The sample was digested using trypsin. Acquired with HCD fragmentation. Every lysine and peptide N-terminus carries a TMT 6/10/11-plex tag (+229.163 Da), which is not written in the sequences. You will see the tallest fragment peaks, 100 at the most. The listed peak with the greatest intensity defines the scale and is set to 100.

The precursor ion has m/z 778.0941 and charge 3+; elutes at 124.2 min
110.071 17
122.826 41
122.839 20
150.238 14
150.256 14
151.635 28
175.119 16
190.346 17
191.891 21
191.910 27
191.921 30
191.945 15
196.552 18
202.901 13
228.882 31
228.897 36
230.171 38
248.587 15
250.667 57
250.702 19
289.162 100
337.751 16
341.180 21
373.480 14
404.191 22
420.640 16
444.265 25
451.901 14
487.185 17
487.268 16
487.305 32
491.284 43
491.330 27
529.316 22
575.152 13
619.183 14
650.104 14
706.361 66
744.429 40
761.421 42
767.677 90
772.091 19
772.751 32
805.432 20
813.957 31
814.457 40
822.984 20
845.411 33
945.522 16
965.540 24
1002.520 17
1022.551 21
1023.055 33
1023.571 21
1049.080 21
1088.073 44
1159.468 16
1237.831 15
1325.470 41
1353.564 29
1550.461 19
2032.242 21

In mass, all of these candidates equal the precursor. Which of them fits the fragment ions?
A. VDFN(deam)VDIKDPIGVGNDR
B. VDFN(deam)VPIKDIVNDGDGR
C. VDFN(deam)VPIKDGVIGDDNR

C fits best. Looking at matched b and y ions, we get 7 for A, 9 for B and 11 for C.

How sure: very high
Identified fragments:
175.119  y1
289.162  y2
404.191  y3
845.411  y8
813.957  y13++
1002.520  y16++
444.265  b2
706.361  b4
805.432  b5
744.429  b9++
1022.551  b15++
772.091  parent-H2O+++
230.171  intact tag
814.457  y13++ 13C
1023.055  b15++ 13C